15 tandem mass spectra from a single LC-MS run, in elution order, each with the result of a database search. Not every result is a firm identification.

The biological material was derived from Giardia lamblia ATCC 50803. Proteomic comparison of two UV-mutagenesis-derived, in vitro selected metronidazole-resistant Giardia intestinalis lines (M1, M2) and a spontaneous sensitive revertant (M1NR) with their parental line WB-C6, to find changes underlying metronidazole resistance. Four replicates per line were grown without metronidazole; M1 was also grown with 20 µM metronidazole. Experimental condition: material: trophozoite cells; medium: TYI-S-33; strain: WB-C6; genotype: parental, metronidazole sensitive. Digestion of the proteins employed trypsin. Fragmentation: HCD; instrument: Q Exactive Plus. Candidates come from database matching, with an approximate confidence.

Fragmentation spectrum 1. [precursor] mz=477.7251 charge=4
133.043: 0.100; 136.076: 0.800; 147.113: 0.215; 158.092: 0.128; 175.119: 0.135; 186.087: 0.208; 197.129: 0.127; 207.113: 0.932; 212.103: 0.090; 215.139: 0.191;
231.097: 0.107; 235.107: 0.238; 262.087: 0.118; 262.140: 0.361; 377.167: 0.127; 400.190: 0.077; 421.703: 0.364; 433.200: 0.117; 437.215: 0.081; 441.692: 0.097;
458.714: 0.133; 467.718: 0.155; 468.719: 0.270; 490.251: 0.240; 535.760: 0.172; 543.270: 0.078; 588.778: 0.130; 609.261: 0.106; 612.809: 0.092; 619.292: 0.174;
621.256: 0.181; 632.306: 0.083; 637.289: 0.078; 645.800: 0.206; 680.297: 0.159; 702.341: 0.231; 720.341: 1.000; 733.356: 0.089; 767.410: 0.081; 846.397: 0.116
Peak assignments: imm. C(cam) (133.043), y1 (147.113), b2 (262.087), y10^2+ (588.778), y11-17^2+ (637.289), y11^2+ (645.800), y12^2+ (702.341), y7 (846.397)
Assignment: TC[Carbamidomethyl]EILNSDKPKPC[Carbamidomethyl]GC[Carbamidomethyl]K isolated at M+1 (prob. 0.90)
Neutral mass: 1906.871 Da (M+1 peak)

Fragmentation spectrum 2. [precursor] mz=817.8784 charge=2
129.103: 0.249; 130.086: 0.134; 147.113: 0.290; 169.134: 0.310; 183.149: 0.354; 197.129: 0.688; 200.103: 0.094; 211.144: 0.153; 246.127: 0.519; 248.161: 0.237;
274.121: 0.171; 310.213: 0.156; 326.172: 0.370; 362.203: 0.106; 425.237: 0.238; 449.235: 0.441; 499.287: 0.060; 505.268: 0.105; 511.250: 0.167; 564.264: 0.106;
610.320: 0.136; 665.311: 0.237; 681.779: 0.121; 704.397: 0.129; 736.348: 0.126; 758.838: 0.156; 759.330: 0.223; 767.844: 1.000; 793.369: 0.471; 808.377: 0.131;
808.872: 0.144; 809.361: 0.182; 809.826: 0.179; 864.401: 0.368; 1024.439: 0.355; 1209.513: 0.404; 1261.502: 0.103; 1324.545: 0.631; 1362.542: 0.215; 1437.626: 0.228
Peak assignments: y1-18 (129.103), y1-17 (130.086), y1 (147.113), a2 (169.134), internal-PI-28 (183.149), b2 (197.129), internal-AGA (200.103), internal-PI (211.144), y2 (248.161), b3 (310.213), internal-PID (326.172), y3 (362.203), b4 (425.237), y4 (449.235), internal-PIDGQ (511.250), y5 (564.264), b6 (610.320), y6 (665.311), y7 (736.348), y15-18^2+ (758.838), y15-17^2+ (759.330), y15^2+ (767.844), y8 (793.369), precursor-18^2+ (808.377), precursor-17^2+ (808.872), y9 (864.401), y10 (1024.439), y12 (1209.513), y13 (1324.545), y14 (1437.626)
Assignment: VPIDGQC[Carbamidomethyl]AGATDSNTK isolated at M+1 (prob. 0.99)
Neutral mass: 1633.742 Da (M+1 peak)

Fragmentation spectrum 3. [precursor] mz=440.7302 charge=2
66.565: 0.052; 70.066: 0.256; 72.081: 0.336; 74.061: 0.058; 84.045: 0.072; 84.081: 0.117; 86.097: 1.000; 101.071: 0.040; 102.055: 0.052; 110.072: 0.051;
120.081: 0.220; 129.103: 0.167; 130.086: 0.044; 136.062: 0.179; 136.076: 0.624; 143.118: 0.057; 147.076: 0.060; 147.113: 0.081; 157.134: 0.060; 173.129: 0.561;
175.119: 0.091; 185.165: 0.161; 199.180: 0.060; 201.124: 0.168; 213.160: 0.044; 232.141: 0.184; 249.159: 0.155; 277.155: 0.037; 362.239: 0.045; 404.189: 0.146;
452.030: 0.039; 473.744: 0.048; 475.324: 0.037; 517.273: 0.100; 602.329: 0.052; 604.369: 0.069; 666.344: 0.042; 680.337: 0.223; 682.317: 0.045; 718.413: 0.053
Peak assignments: imm. L/I (86.097), imm. Y (136.076), a2 (173.129), y1 (175.119), b2 (201.124), y2 (232.141), internal-IY-28 (249.159), internal-IY (277.155), y4 (404.189), y5 (517.273), y6 (680.337)
Assignment: SIYIGDGR (prob. 0.99)
Neutral mass: 879.446 Da

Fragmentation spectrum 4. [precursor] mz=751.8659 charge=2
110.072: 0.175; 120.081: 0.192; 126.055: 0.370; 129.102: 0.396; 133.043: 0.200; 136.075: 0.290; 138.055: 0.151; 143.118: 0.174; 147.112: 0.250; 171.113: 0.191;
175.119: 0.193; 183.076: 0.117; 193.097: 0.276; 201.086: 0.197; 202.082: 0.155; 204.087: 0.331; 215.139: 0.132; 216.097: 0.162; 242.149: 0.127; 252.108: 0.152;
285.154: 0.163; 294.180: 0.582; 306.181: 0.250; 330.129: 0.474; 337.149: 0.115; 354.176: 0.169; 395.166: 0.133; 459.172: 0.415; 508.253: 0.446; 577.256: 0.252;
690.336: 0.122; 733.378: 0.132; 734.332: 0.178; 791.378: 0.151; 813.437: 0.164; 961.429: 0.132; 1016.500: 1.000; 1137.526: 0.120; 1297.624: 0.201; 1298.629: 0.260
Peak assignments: a2 (143.118), b2 (171.113), y1 (175.119), b3 (285.154), b4-18 (354.176), y5 (577.256), y6 (690.336), y7 (791.378), y9 (1016.500)
Assignment: GINSNPQTISEEGR isolated at M+1 (prob. 0.99)
Neutral mass: 1501.717 Da (M+1 peak)

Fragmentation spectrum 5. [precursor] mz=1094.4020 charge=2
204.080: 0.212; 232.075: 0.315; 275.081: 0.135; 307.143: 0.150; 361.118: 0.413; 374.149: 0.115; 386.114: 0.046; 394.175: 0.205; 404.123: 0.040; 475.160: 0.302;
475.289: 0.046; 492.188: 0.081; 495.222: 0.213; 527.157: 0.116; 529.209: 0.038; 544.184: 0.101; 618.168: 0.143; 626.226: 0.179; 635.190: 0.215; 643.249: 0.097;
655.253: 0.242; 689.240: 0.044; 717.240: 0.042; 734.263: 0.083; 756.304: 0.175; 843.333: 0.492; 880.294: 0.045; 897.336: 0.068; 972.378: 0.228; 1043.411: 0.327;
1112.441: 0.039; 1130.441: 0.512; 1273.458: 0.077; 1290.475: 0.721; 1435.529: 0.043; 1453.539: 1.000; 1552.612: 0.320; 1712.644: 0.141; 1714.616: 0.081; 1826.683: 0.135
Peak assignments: a2 (204.080), b2 (232.075), internal-NC[Carbamidomethyl] (275.081), y2 (307.143), b3 (361.118), internal-NC[Carbamidomethyl]V (374.149), internal-ENC[Carbamidomethyl]-18 (386.114), y3 (394.175), internal-ENC[Carbamidomethyl] (404.123), b4 (475.160), y4 (495.222), b5-17 (618.168), b5 (635.190), y5 (655.253), b6-17 (717.240), b6 (734.263), y6 (756.304), y7 (843.333), b7-17 (880.294), y8 (972.378), y9 (1043.411), y10-18 (1112.441), y10 (1130.441), y11-17 (1273.458), y11 (1290.475), y12-18 (1435.529), y12 (1453.539), y13 (1552.612), y14 (1712.644), y15 (1826.683)
Assignment: C[Carbamidomethyl]AENC[Carbamidomethyl]VYC[Carbamidomethyl]SAESTC[Carbamidomethyl]TSC[Carbamidomethyl]K isolated at M+1 (prob. 0.99)
Neutral mass: 2186.789 Da (M+1 peak)

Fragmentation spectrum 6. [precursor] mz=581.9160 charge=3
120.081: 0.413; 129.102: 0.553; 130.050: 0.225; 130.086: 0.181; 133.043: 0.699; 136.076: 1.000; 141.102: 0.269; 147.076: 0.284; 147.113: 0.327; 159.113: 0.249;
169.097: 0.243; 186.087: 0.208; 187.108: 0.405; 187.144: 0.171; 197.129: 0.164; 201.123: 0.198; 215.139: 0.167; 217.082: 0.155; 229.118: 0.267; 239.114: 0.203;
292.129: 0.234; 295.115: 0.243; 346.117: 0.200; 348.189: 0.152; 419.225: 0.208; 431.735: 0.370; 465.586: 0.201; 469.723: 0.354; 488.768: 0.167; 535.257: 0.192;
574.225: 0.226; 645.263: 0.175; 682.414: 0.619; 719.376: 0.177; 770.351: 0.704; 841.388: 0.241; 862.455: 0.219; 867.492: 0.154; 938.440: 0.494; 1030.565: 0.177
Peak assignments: y1-18 (129.102), y1-17 (130.086), imm. C(cam) (133.043), imm. Y (136.076), y1 (147.113), b2 (186.087), b3 (346.117), y3 (348.189), y4 (419.225), y9^2+ (469.723), b5 (574.225), b6 (645.263), y7 (770.351), y8 (841.388), y9 (938.440)
Assignment: NAC[Carbamidomethyl]LDAC[Carbamidomethyl]PAGMYANSK isolated at M+1 (prob. 0.99)
Neutral mass: 1742.726 Da (M+1 peak)

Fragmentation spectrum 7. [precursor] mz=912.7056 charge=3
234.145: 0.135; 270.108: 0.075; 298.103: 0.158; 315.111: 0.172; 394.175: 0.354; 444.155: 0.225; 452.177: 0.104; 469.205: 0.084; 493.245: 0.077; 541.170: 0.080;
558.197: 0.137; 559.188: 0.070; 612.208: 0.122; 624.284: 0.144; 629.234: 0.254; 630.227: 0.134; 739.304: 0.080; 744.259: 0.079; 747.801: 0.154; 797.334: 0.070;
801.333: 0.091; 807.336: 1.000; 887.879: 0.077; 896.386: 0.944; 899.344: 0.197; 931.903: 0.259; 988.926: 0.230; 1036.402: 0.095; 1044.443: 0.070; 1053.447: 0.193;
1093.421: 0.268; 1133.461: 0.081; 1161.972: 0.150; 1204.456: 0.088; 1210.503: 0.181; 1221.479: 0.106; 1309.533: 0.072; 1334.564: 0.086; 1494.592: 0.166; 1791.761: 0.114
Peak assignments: y2 (234.145), internal-DPG (270.108), b3-18 (298.103), internal-PGC[Carbamidomethyl] (315.111), y3 (394.175), internal-PGC[Carbamidomethyl]E (444.155), b5-18 (452.177), y4 (493.245), internal-PGC[Carbamidomethyl]EN (558.197), b6-18 (612.208), y5 (624.284), internal-PGC[Carbamidomethyl]ENA (629.234), y6 (739.304), y12^2+ (747.801), y13^2+ (797.334), y21^3+ (807.336), y15-17^2+ (887.879), y15^2+ (896.386), y7 (899.344), y16^2+ (931.903), y17^2+ (988.926), y8 (1036.402), y18-18^2+ (1044.443), y18^2+ (1053.447), y9 (1093.421), y19^2+ (1133.461), y20^2+ (1161.972), y10-17 (1204.456), y21^2+ (1210.503), y10 (1221.479), y11 (1334.564), y12 (1494.592), y15 (1791.761)
Assignment: EADPGC[Carbamidomethyl]ENAPTVC[Carbamidomethyl]LQGHC[Carbamidomethyl]DMVC[Carbamidomethyl]SK isolated at M+1 (prob. 0.99)
Neutral mass: 2735.095 Da (M+1 peak)

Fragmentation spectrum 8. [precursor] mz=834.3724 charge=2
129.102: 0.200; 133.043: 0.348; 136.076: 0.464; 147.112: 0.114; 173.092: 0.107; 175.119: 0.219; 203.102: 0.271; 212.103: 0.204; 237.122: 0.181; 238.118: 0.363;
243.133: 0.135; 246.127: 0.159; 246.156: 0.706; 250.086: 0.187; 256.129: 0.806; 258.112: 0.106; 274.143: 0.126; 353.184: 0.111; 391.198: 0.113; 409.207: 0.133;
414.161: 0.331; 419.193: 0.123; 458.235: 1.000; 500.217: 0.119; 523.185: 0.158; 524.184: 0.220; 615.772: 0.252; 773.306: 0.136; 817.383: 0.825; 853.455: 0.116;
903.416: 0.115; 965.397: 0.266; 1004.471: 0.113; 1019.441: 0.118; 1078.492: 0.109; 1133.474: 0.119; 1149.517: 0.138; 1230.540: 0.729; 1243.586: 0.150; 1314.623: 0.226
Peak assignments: imm. Y (136.076), b2 (173.092), y1 (175.119), internal-TT (203.102), internal-PN (212.103), y2 (246.156), b3-18 (256.129), b3 (274.143), internal-PNSD (414.161), b4-18 (419.193), y4 (458.235), y11^2+ (615.772), y7 (817.383), y9 (1019.441), y11 (1230.540)
Assignment: ATTYPNSDPFDPDAR isolated at M+1 (prob. 0.90)
Neutral mass: 1666.730 Da (M+1 peak)

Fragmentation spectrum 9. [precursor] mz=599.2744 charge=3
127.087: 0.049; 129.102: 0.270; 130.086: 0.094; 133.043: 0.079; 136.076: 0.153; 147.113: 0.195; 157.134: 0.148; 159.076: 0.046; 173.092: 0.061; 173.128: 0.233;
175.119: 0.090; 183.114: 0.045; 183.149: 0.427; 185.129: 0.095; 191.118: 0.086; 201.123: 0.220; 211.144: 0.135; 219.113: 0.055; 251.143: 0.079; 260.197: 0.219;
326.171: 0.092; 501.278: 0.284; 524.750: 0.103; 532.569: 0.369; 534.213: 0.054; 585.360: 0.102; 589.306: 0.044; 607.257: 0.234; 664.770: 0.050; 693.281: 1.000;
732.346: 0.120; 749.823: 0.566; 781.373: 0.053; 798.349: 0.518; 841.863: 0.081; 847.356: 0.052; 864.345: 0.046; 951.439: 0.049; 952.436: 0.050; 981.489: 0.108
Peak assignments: imm. C(cam) (133.043), internal-GT (159.076), a2 (173.128), y1 (175.119), b2-18 (183.114), internal-PL-28 (183.149), b2 (201.123), internal-PL (211.144), y5^2+ (251.143), y5 (501.278), y15^3+ (532.569), y11^2+ (607.257), y12^2+ (664.770), y13^2+ (693.281), y7 (732.346), y14^2+ (749.823), y15^2+ (798.349), y16^2+ (841.863)
Assignment: LSPLGDAC[Carbamidomethyl]LDAC[Carbamidomethyl]PAGTR, carrying a sodium ion in place of a proton (+21.982 Da) at an undetermined site (prob. 0.90)
Neutral mass: 1794.801 Da

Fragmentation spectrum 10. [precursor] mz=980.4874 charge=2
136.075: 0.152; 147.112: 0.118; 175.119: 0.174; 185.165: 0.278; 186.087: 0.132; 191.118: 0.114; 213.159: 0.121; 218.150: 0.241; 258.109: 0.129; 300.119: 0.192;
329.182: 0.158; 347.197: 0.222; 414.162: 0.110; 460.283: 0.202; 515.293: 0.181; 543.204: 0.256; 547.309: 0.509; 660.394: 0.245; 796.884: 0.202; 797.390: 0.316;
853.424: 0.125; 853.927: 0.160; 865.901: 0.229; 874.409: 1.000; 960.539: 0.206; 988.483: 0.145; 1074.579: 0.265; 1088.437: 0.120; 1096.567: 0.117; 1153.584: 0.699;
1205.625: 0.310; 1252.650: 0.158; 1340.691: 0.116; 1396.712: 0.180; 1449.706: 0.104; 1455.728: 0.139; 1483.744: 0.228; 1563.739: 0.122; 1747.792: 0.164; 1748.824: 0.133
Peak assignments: imm. Y (136.075), y1 (175.119), a2 (191.118), y4 (460.283), y10 (1096.567), y11 (1153.584), y12 (1252.650), y14 (1396.712), y15 (1483.744)
Assignment: AFQESGSVGGSSYEIATLR isolated at M+1 (prob. 0.90)
Neutral mass: 1958.960 Da (M+1 peak)
Looks chimeric with: VLPSDNEMNSNVISIEAK (2+), giving y1 (147.112), b2 (213.159), y2 (218.150), y5 (547.309), y6 (660.394), y9 (960.539), y10 (1074.579), y11 (1205.625), y14 (1563.739)

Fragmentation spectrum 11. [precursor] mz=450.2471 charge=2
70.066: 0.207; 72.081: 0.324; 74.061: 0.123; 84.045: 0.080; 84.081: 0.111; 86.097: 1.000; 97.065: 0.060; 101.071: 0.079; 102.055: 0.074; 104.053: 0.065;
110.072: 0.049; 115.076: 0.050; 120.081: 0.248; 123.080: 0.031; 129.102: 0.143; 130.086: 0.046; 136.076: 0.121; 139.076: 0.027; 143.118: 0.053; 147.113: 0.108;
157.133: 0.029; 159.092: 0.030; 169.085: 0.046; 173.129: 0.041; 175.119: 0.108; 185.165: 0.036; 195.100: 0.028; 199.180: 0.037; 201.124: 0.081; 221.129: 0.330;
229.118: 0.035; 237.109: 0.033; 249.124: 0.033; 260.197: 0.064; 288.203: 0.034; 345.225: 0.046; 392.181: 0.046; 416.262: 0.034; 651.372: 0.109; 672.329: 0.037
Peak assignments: no ion series assigned
Assignment: no peptide assigned
Neutral mass: 898.480 Da

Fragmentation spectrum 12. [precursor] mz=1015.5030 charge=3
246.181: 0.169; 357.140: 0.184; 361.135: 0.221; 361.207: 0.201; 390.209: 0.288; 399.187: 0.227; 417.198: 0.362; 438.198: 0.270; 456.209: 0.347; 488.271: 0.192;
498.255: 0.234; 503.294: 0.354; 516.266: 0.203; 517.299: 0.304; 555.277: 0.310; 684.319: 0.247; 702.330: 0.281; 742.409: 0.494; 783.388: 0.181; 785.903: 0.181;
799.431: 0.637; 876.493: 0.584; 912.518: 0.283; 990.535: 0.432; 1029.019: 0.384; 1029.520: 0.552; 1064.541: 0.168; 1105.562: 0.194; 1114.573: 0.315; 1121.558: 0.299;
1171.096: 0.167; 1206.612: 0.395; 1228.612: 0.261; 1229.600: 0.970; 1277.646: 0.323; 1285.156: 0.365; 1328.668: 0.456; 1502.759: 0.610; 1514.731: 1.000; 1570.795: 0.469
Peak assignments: b4-18 (357.140), y3 (390.209), b5-18 (456.209), y4 (503.294), internal-PVDKD (555.277), b7-18 (684.319), b7 (702.330), b8-18 (783.388), y7 (876.493), y8 (990.535), y18^2+ (1029.019), y18^2+ isotope (1029.520), y19^2+ (1064.541), y9 (1105.562), y20^2+ (1121.558), y21^2+ (1171.096), y10 (1206.612), y22^2+ (1228.612), y11 (1277.646), y23^2+ (1285.156), y13 (1502.759)
Assignment: EASSVLDVNAPVDKDPQATDNPYIITNR isolated at M+2 (prob. 0.99)
Neutral mass: 3043.487 Da (M+2 peak)

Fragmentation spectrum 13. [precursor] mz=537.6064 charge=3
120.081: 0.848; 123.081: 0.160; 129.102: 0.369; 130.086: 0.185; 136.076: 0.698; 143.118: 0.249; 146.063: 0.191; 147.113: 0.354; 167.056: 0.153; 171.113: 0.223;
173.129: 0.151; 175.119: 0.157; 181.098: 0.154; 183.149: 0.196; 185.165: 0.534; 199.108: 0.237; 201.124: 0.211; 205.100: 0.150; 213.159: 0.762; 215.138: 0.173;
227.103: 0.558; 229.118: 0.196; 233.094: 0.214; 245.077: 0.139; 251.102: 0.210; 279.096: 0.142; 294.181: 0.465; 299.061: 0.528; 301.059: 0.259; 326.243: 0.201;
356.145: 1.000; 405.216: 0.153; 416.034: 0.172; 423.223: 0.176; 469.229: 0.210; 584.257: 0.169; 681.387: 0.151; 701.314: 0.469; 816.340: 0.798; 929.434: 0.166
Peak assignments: imm. F (120.081), y1-18 (129.102), y1-17 (130.086), imm. Y (136.076), y1 (147.113), a2 (185.165), internal-PE-28 (199.108), internal-LD-28 (201.124), b2 (213.159), internal-PE (227.103), internal-LD (229.118), internal-DE (245.077), internal-DY-28 (251.102), internal-DY (279.096), y2 (294.181), b3 (326.243), internal-PEE (356.145), y3-18 (405.216), y3 (423.223), internal-IPEE (469.229), internal-PEELD (584.257), b6 (681.387), y5 (701.314), y6 (816.340)
Assignment: IVIPEELDYDEFK isolated at M+1 (prob. 0.99)
Neutral mass: 1609.797 Da (M+1 peak)

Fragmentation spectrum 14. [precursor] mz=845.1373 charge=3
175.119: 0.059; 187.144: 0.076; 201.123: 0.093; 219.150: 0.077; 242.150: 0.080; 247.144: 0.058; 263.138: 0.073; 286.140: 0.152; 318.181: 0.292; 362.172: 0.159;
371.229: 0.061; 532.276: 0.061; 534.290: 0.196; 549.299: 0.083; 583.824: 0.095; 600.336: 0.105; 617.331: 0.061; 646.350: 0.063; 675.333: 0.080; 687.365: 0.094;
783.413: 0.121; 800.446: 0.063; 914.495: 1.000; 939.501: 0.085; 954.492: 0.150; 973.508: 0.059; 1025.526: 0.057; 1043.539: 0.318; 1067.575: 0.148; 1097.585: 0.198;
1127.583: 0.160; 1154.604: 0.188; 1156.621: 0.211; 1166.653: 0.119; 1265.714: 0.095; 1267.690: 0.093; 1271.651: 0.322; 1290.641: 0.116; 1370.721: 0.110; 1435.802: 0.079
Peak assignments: b9^2+ (534.290), y10^2+ (549.299), b10^2+ (583.824), y5 (600.336), y6 (687.365), y7 (800.446), b8 (954.492), b9 (1067.575), y10 (1097.585), y11 (1154.604), b10 (1166.653), b11 (1265.714), y12 (1267.690), b13 (1435.802)
Assignment: ELLRDPTEIVVIGPAELSPEQVK isolated at M+1 (prob. 0.90)
Neutral mass: 2532.390 Da (M+1 peak)

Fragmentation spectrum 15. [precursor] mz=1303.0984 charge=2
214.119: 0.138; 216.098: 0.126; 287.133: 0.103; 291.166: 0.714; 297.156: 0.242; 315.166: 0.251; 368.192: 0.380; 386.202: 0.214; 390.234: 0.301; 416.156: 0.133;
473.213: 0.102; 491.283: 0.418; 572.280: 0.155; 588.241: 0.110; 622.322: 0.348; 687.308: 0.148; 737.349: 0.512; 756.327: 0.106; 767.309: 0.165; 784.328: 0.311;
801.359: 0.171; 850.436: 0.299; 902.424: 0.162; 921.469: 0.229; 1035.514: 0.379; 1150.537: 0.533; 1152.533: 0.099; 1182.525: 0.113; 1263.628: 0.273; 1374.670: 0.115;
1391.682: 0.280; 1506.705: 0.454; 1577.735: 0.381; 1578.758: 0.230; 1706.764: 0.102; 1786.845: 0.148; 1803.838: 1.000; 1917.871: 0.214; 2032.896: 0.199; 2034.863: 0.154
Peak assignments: b2 (214.119), internal-NT (216.098), internal-NTA (287.133), y3 (291.166), b3-18 (297.156), b3 (315.166), b4-18 (368.192), b4 (386.202), y4 (390.234), internal-WDN (416.156), internal-NTAW (473.213), y5 (491.283), b5 (572.280), y6 (622.322), b6 (687.308), y7 (737.349), b7-17 (784.328), b7 (801.359), y8 (850.436), y17^2+ (902.424), y9 (921.469), y10 (1035.514), y11 (1150.537), y12 (1263.628), y13 (1391.682), y14 (1506.705), y15 (1577.735), y17 (1803.838), y18 (1917.871), y19 (2032.896)
Assignment: VNTAWDNPEADQIDNALDMTVGSK isolated at M+1 (prob. 0.99)
Neutral mass: 2604.182 Da (M+1 peak)